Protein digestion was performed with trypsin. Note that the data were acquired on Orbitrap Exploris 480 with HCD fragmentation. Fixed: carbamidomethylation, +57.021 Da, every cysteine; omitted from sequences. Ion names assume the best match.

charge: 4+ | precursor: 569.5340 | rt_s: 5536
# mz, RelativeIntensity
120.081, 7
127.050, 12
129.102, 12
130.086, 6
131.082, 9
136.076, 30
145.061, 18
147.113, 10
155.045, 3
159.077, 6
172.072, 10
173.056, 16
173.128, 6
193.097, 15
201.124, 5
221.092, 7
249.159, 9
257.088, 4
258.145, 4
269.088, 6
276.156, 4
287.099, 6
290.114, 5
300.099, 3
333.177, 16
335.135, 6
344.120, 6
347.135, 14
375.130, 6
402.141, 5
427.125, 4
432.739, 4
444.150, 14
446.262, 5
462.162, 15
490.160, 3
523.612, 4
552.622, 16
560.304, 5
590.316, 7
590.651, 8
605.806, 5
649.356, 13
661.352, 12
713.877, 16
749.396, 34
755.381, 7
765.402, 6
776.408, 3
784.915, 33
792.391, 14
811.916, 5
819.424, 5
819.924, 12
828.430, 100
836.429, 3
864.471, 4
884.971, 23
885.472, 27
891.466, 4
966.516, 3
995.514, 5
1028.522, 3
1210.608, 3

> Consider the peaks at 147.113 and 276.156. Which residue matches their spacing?
Gap: 129.043 | Match: glutamate (E) | Residue mass: 129.043

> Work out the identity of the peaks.
y1 (147.113); y2 (276.156); y3 (333.177); y4 (446.262); y5 (560.304); y6 (661.352); y7 (792.391); y8 (891.466); y9 (1028.522); y11^2 (649.356); y12^2 (713.877); y13^2 (749.396); y14^2 (784.915); y14^3 (523.612); y15^2 (828.430); y15^3 (552.622); y16^2 (884.971); y16^3 (590.316); b2 (173.056); b3 (287.099); b4 (344.120); y1-H2O (129.102); y1-NH3 (130.086); y2-H2O (258.145); y14-NH3^2 (776.408); y15-H2O^2 (819.424); y15-NH3^2 (819.924); b2-H2O (155.045); b3-H2O (269.088); b5-NH3 (490.160); a2 (145.061); SA-CO internal (131.082); SA internal (159.077); GN internal (172.072); IS-CO internal (173.128); GY-CO internal (193.097); IS internal (201.124); GY internal (221.092); NGY internal (335.135); immonium Y (136.076); y16^3 M+1 (590.651); y16^2 M+1 (885.472)

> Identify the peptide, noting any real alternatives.
  DGNGYISAAELRHVMTNLGEK, 99%

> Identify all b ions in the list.
b2, b3 and b4.

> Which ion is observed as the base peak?
mz=828.430; ion=y15^2; description=the last 15 residues (SAAELRHVMTNLGEK), charge 2+